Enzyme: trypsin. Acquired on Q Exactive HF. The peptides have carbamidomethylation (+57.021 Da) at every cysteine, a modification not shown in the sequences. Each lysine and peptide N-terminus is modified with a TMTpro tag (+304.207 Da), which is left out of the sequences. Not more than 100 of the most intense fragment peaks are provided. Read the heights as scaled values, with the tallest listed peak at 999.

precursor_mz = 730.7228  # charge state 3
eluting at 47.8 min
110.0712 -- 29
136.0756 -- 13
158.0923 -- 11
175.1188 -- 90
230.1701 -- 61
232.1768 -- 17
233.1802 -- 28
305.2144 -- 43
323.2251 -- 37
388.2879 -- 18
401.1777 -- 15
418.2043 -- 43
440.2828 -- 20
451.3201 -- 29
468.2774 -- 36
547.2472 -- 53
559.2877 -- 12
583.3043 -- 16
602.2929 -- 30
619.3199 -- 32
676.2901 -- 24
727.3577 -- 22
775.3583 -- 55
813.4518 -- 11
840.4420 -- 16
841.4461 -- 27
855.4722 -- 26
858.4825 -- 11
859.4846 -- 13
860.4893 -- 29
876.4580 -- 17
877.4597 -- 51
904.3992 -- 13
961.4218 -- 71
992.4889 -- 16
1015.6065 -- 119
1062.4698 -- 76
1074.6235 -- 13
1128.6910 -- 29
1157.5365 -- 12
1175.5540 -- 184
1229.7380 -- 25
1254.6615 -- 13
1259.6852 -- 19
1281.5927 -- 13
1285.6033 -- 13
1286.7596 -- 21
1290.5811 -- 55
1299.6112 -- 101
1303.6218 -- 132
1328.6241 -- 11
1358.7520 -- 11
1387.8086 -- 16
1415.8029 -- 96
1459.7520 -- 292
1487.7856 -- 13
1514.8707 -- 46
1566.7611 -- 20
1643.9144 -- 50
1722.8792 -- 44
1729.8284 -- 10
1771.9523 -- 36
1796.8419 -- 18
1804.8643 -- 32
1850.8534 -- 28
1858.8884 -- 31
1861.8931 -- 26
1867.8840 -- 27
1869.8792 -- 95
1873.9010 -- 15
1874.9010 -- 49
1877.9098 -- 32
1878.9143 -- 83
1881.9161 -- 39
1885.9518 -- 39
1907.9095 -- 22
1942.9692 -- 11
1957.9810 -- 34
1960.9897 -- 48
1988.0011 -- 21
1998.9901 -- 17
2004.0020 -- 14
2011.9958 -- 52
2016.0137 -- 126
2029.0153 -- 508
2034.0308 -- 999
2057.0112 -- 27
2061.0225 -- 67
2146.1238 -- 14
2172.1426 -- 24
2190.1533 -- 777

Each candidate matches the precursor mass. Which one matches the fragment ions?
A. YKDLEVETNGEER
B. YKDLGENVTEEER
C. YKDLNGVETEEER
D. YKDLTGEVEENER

Choice D (YKDLTGEVEENER). b and y ions with a match: 9 for A, 9 for B, 9 for C and 19 for D.

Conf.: 0.99
Ions assigned:
imm Y 136.0756
y1-NH3 158.0923
y1 175.1188
intact tag 305.2144
y3-NH3 401.1777
y3 418.2043
a1 440.2828
b1 468.2774
y4 547.2472
y5 676.2901
y6 775.3583
b9-H2O²⁺ 813.4518
y7 904.3992
y8 961.4218
b3 1015.6065
y9 1062.4698
b4 1128.6910
y10-H2O 1157.5365
y10 1175.5540
b5 1229.7380
b6 1286.7596
y11 1290.5811
a7 1387.8086
b7 1415.8029
b8 1514.8707
b9 1643.9144
y12 1722.8792
parent 2190.1533